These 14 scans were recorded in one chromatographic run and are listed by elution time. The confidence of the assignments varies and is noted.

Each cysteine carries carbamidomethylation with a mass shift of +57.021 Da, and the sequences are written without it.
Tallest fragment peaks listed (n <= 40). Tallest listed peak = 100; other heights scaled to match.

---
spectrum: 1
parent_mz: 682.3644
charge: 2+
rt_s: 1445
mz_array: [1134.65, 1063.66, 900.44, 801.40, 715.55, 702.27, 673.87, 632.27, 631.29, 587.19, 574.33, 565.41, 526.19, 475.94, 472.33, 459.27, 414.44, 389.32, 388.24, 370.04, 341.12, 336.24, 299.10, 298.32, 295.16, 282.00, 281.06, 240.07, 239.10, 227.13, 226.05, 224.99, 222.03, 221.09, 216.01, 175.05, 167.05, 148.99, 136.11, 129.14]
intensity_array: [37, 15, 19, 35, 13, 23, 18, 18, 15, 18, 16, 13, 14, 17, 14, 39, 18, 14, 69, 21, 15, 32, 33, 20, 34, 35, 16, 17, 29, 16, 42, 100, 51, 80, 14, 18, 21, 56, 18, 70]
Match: KTAYVVAGDAPGSK
Confidence: 99%
Not ruled out: -
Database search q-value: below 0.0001
Annotated peaks:
129.14  y1-H2O
136.11  immonium Y
388.24  y4
389.32  y4 iso1
459.27  y5
574.33  y6
631.29  y7
702.27  y8
801.40  y9
900.44  y10
1063.66  y11
1134.65  y12

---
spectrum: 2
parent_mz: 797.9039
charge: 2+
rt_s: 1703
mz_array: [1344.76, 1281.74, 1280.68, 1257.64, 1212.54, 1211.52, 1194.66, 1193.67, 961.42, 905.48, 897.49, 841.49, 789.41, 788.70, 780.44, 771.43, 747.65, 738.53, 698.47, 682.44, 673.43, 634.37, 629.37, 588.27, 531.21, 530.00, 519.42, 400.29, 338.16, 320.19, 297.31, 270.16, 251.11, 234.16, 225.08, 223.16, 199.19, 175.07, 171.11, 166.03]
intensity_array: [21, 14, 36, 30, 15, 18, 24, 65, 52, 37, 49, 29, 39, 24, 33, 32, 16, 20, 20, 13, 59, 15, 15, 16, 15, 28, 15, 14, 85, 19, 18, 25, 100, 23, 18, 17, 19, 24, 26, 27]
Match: IHSPAQPDATAM(ox)AIR
Confidence: 90%
Not ruled out: -
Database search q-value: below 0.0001
Annotated peaks:
175.07  y1
223.16  a2
251.11  b2
270.16  y2-H2O
320.19  b3-H2O
338.16  b3
629.37  y12(2+)
634.37  b6
788.70  parent-H2O(2+)
961.42  y9
1257.64  y12
1344.76  y13

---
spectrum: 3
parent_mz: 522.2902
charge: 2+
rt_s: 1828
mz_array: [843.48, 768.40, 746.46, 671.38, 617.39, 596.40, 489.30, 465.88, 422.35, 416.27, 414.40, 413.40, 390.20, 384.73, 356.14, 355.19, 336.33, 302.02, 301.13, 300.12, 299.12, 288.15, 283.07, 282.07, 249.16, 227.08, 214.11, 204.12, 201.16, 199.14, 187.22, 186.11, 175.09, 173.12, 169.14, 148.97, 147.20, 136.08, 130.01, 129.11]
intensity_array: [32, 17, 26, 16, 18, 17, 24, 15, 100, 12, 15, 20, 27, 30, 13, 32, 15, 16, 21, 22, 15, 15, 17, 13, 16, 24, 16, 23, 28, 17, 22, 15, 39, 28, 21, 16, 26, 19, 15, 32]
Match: ISPEQVSVGK
Confidence: 99%
Not ruled out: -
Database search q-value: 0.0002
Annotated peaks:
129.11  y1-H2O
147.20  y1
173.12  a2
186.11  y2-H2O
201.16  b2
204.12  y2
390.20  y4
422.35  y8(2+)
465.88  y9(2+)
489.30  y5
617.39  y6
746.46  y7
843.48  y8

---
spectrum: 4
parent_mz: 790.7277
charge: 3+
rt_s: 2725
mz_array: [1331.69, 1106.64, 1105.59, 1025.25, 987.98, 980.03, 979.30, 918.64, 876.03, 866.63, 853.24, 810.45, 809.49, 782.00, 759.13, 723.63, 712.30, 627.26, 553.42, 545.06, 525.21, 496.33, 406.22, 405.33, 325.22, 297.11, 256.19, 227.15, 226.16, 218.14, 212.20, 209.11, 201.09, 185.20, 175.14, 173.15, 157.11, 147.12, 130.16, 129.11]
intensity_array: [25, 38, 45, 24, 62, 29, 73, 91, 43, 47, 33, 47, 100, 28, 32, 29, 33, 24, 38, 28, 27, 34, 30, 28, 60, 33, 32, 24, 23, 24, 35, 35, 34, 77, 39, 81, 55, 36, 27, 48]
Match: ALASAPGAPSDTPEPAQPTDALHR
Confidence: 90%
Not ruled out: -
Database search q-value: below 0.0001
Annotated peaks:
157.11  a2 or y1-H2O
175.14  y1
185.20  b2
256.19  b3
325.22  b4-H2O
405.33  y7(2+)
496.33  y4
553.42  y10(2+)
712.30  y6
809.49  y7
810.45  y7 iso1
866.63  y16(2+)
979.30  y19(2+)
1105.59  y10
1106.64  y10 iso1
1331.69  y12

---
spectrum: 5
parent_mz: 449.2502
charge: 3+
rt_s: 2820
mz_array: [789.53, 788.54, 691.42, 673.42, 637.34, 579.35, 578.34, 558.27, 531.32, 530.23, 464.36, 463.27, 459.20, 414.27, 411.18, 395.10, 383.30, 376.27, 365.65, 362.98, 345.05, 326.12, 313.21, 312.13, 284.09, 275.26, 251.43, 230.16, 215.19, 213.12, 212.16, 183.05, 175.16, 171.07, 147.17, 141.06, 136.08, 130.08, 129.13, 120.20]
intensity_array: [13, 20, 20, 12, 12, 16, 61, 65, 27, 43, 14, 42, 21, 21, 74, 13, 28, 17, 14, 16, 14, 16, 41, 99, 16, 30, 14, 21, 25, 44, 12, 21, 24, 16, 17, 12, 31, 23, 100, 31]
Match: PDVVFPLDSTKK
Confidence: 99%
Not ruled out: -
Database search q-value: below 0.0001
Annotated peaks:
120.20  immonium F
129.13  y1-H2O
147.17  y1
213.12  b2
275.26  y2
284.09  a3
312.13  b3
376.27  y3
383.30  a4
411.18  b4
463.27  y4
464.36  y4 iso1
558.27  b5
578.34  y5
579.35  y5 iso1
637.34  b6-H2O
673.42  y6-H2O
691.42  y6
788.54  y7

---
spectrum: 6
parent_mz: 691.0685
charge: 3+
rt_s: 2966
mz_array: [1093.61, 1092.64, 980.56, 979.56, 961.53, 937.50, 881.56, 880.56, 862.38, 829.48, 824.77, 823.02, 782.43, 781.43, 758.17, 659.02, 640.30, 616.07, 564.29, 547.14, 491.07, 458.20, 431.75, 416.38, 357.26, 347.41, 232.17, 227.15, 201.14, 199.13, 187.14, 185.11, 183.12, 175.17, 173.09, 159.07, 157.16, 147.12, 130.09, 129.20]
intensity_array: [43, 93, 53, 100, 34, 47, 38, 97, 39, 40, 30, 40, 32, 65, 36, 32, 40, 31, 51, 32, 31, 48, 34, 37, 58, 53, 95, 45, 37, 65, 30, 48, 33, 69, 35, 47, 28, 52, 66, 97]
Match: IIAEHGASTVLVVSHVTPIK
Confidence: 99%
Not ruled out: -
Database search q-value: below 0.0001
Annotated peaks:
147.12  y1
199.13  a2
227.15  b2
357.26  y3
458.20  y4
547.14  y10(2+) or b11(2+)
564.29  b5
758.17  b15(2+)
781.43  y7
782.43  y7 iso1
823.02  y16(2+)
880.56  y8
881.56  y8 iso1
979.56  y9 or b10
1092.64  y10 or b11

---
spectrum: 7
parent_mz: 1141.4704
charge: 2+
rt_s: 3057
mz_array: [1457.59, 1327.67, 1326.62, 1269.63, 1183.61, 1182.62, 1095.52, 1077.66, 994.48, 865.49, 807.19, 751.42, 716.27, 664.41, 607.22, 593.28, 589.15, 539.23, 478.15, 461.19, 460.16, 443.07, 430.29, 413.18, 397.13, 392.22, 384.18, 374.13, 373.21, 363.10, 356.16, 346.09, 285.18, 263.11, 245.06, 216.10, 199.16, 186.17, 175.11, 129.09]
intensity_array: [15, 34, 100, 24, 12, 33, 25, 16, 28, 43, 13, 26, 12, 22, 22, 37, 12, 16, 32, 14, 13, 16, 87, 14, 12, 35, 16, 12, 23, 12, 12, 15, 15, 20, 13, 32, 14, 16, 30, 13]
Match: TNM(ox)DEFAMGSSTENSAYGPTR
Confidence: 99%
Not ruled out: -
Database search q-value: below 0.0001
Annotated peaks:
175.11  y1
199.16  b2-NH3
216.10  b2
346.09  b3-NH3
356.16  y3-NH3
363.10  b3
373.21  y3
413.18  y4-NH3
430.29  y4
460.16  b4-H2O
461.19  b4-NH3
478.15  b4
539.23  y10-H2O(2+)
589.15  b5-H2O
593.28  y5
607.22  b5
664.41  y6
751.42  y7
807.19  b7-H2O
865.49  y8
994.48  y9
1095.52  y10
1182.62  y11
1183.61  y11 iso1
1269.63  y12
1326.62  y13
1327.67  y13 iso1
1457.59  y14

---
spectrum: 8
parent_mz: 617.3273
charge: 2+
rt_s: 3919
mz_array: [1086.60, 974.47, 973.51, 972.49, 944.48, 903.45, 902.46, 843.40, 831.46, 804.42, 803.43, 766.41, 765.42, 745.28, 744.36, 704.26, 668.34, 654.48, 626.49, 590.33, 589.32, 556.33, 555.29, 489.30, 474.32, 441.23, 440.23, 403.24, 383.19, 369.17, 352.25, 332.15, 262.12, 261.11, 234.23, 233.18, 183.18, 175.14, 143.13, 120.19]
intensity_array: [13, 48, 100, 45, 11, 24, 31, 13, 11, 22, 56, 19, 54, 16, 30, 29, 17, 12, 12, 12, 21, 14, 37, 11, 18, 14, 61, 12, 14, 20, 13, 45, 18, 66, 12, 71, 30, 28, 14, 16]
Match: FLAVVDDVAER
Confidence: 99%
Not ruled out: -
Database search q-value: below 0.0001
Annotated peaks:
175.14  y1
233.18  a2
261.11  b2
332.15  b3
403.24  a4
474.32  y4
589.32  y5
704.26  y6
803.43  y7
804.42  y7 iso1
831.46  a8
902.46  y8
973.51  y9
974.47  y9 iso1
1086.60  y10

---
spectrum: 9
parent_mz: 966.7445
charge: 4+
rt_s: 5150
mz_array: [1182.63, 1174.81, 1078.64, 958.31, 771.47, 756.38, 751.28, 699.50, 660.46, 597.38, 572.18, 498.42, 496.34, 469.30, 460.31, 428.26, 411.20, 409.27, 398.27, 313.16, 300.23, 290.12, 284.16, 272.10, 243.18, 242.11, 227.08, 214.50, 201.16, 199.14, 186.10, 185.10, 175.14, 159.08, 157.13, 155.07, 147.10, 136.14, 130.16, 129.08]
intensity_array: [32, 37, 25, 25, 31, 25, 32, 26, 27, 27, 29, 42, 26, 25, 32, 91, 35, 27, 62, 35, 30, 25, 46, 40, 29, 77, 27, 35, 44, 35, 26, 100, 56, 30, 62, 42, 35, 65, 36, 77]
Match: IAGVSSFGFAGTNAHVILEEAPAVGTPATTEPVEDPRR
Confidence: 60%
Not ruled out: anything else (40%)
Annotated peaks:
157.13  a2 or y1-H2O
175.14  y1
185.10  b2
242.11  b3
428.26  y3 or b5
469.30  b10(2+)
771.47  y6
1174.81  y22(2+)

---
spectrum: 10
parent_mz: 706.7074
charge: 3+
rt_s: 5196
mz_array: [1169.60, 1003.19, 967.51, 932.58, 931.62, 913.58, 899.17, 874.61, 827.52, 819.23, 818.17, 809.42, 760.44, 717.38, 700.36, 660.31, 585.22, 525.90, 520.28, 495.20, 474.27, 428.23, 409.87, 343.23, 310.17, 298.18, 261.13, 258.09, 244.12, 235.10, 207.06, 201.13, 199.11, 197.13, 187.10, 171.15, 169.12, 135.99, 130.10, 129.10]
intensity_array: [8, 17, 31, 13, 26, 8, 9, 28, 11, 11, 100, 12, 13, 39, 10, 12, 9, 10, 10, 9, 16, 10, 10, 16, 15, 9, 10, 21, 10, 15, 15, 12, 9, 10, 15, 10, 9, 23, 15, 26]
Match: DKPVLFLGDTTLTGGELADR
Confidence: 90%
Not ruled out: -
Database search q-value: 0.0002
Annotated peaks:
171.15  b3(2+)
244.12  b2
343.23  y3-H2O
409.87  y8(2+)
474.27  y4
585.22  y5-H2O or b11-H2O(2+)
660.31  y6
700.36  b6
717.38  y7
818.17  y8
819.23  y8 iso1
931.62  y9
932.58  y9 iso1
967.51  b9-H2O
1169.60  b11-H2O

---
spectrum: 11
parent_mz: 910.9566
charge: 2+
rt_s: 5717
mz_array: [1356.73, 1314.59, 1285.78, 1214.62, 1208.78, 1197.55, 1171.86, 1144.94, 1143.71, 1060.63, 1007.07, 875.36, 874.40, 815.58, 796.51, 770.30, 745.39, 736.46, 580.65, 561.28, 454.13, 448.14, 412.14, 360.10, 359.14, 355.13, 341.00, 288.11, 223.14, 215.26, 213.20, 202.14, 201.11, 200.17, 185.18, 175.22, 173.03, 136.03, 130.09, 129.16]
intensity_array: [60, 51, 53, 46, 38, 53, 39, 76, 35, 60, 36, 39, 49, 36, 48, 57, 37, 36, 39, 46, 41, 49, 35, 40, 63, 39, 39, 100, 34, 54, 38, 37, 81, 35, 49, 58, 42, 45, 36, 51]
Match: TADIAAAM(ox)SVEALLGTDR
Confidence: 90%
Not ruled out: -
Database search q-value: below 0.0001
Annotated peaks:
173.03  b2
175.22  y1
288.11  b3
448.14  y4
454.13  b5-H2O
561.28  y5
745.39  y7
874.40  y8
1060.63  y10

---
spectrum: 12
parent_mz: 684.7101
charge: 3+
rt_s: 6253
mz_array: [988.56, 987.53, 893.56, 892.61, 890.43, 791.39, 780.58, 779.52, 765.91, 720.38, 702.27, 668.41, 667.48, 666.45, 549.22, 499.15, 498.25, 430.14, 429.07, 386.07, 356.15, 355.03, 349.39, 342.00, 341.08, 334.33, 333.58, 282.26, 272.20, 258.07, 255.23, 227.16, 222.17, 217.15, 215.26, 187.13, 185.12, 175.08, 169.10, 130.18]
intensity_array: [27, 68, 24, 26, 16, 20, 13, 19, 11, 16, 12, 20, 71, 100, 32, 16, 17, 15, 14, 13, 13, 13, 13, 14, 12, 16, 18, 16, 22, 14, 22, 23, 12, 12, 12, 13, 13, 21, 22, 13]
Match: SEM(ox)NAIGAQEILLPALLPR
Confidence: 99%
Not ruled out: -
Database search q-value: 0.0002
Annotated peaks:
175.08  y1
217.15  b2
272.20  y2
498.25  y4
549.22  b5
666.45  y6
702.27  b7-NH3
779.52  y7
892.61  y8

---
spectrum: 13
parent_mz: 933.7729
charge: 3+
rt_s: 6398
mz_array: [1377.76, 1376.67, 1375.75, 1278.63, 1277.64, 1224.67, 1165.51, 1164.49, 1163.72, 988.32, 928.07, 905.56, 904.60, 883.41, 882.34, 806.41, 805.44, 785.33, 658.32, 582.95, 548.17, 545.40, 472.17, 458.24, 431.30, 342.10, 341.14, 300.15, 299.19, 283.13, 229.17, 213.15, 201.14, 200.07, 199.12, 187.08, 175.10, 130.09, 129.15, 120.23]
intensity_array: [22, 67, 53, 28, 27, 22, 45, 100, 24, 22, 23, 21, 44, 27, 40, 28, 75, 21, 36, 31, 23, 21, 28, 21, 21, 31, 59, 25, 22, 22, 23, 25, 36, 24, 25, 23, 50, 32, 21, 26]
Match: DLNDDHGDPANIFPDQMVFLEQLR
Confidence: 99%
Not ruled out: -
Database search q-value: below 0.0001
Annotated peaks:
120.23  immonium F
175.10  y1
201.14  a2
229.17  b2
458.24  b4
545.40  y4
582.95  b11(2+)
658.32  y5
805.44  y6
806.41  y6 iso1
882.34  b8
883.41  b8 iso1
904.60  y7
905.56  y7 iso1
928.07  parent-H2O(3+)
1163.72  y9
1164.49  b11
1165.51  b11 iso1
1278.63  y10
1375.75  y11

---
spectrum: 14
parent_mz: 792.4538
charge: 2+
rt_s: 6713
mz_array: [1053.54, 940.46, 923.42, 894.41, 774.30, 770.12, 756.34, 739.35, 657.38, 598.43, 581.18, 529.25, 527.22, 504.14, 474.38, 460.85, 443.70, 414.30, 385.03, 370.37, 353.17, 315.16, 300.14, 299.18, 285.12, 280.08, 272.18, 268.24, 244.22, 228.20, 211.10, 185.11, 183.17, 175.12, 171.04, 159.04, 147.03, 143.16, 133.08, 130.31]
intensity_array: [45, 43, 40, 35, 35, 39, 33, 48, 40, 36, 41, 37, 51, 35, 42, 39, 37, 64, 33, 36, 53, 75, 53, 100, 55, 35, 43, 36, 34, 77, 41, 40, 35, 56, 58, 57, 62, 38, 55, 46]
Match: INAVEVLSNLLTGLGA
Confidence: 90%
Not ruled out: -
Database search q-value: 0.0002
Annotated peaks:
147.03  y2
211.10  b2-NH3
228.20  b2
299.18  b3
527.22  b5
739.35  b7
940.46  b9
1053.54  b10

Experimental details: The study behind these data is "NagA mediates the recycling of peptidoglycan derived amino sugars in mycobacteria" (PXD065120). Sample species: Mycolicibacterium smegmatis. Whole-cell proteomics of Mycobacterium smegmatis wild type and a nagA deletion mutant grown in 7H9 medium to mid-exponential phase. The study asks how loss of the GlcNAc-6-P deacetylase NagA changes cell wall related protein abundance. The sample: material: whole cells; medium: Middlebrook 7H9; time: mid-exponential phase (OD600 0.8); genotype: nagA deletion mutant. The proteins underwent trypsin digestion. MS/MS acquired on Orbitrap Fusion. Fragment masses are of low resolution, good to about 0.5 m/z.